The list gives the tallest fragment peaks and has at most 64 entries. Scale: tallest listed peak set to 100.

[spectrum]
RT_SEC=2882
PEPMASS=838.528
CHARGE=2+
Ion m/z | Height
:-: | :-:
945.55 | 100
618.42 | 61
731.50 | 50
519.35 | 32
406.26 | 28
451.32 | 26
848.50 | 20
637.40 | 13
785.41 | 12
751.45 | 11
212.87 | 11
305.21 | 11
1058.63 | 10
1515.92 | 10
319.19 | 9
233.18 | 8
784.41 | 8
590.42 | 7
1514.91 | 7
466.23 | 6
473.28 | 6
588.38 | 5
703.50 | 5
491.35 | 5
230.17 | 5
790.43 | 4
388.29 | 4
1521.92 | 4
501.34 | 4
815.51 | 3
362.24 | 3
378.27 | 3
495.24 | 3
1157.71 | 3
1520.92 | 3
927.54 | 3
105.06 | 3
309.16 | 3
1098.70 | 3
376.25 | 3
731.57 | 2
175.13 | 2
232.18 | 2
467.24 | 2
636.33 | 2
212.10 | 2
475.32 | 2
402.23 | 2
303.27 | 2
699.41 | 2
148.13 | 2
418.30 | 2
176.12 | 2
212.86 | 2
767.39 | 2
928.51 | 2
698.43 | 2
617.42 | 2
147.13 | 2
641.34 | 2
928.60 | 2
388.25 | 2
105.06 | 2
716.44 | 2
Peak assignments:
ion	m/z
y1 +K[TMTpro]	451.32
y2 +W	637.40
y3 +N	751.45
y4 +P	848.50
y5 +P	945.55
y5(2+)	473.28
y6 +L	1058.63
y7 +V	1157.71
b1 +[TMTpro]-T	406.26
b2 +I	519.35
b3 +V	618.42
b4 +L	731.50
b2-H2O	501.34
a1	378.27
a2	491.35
a3	590.42
a4	703.50
int PN	212.10
int PPN	309.16
int PPNW	495.24
intact tag	305.21
Assignment: [TMTpro]-TIVLPPNWK[TMTpro] (99%)
Formula: C68[13C]14H132N14[15N]4O18
Calculated mass: 1675.0318 Da
Intensity explained: 71%
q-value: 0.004
Precursor neutral mass: 1675.041 Da

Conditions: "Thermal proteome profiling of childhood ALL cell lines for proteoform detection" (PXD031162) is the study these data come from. This one is from Homo sapiens. The sample: material: cells; health: childhood B cell precursor acute lymphoblastic leukemia; extract: soluble protein after heat treatment; fraction: 57. Peptides were produced with trypsin as the protease. Which instrument and fragmentation? Q Exactive HF and HCD.